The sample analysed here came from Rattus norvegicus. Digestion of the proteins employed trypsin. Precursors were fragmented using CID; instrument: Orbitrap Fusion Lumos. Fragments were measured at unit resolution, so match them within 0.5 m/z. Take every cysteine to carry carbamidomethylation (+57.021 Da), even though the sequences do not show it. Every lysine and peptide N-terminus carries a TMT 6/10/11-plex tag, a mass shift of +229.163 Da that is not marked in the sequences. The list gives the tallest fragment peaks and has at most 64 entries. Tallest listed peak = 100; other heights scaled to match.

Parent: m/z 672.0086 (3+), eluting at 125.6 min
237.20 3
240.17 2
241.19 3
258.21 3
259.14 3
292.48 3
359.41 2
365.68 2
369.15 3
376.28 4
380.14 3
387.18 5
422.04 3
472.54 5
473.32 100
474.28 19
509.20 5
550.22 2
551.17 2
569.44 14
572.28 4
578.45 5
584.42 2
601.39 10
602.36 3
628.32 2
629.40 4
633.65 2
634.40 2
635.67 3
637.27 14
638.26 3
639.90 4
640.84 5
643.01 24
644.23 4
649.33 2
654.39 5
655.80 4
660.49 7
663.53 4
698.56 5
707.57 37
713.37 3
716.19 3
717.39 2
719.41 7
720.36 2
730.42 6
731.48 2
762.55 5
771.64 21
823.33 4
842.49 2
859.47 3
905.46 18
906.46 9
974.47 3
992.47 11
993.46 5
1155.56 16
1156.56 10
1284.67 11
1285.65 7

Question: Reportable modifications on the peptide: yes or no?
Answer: No modification to report.

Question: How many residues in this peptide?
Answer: Residue count: 13.

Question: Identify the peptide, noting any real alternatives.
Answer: VNEFGESYEEQPK (confident)

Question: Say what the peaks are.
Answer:
237.20,y2++
365.68,y4++
376.28,y1
473.32,y2
474.28,y2 M+1
569.44,b8-H2O++
572.28,b3
578.45,b8++
601.39,y3
602.36,y3 M+1
643.01,b9++
707.57,b10++
719.41,b4
720.36,b4 M+1
730.42,y4
731.48,y4 M+1
771.64,b11++
842.49,y5-NH3
859.47,y5
905.46,b6
906.46,b6 M+1
974.47,b7-H2O
992.47,b7
993.46,b7 M+1
1155.56,b8
1156.56,b8 M+1
1284.67,b9
1285.65,b9 M+1

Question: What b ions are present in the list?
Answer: b3, b4, b6, b7, b8, b9, b10 and b11.